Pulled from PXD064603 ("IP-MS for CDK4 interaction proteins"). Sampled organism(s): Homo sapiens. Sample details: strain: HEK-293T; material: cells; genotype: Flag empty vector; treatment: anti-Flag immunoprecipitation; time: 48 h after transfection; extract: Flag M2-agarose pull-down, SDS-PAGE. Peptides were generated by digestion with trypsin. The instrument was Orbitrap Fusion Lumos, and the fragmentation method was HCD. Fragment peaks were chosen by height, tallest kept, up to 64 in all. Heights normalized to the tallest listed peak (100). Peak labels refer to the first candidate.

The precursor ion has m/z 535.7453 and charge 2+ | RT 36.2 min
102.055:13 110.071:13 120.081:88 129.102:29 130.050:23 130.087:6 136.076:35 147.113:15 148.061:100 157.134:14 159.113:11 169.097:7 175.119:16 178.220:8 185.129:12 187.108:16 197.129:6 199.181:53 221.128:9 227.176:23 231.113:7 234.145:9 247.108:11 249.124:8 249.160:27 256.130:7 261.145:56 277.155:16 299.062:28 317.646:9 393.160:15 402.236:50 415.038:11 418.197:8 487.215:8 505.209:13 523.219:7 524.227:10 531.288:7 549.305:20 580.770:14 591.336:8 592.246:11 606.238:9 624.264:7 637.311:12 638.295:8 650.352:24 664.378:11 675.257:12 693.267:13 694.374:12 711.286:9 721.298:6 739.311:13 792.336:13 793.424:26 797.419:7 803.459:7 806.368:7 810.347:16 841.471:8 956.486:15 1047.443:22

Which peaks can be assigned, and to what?
148.061,y1+
261.145,y2+
187.108,b2+
418.197,b5+
592.246,b6+
739.311,b7+
810.347,b8+
130.050,y1-H2O+
169.097,b2-H2O+
256.130,b3-H2O+
721.298,b7-H2O+
792.336,b8-H2O+
159.113,a2+
393.160,internal C(+71.04)FA
102.055,E immonium
120.081,F immonium

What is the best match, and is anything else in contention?
VSSGSC(+71.04)FALE
Certainty: fairly confident, 90%

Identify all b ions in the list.
b2, b5, b6, b7 and b8.

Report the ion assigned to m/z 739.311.
That's b7+ at m/z 739.311, in other words the first 7 residues (VSSGSCF), charge 1+.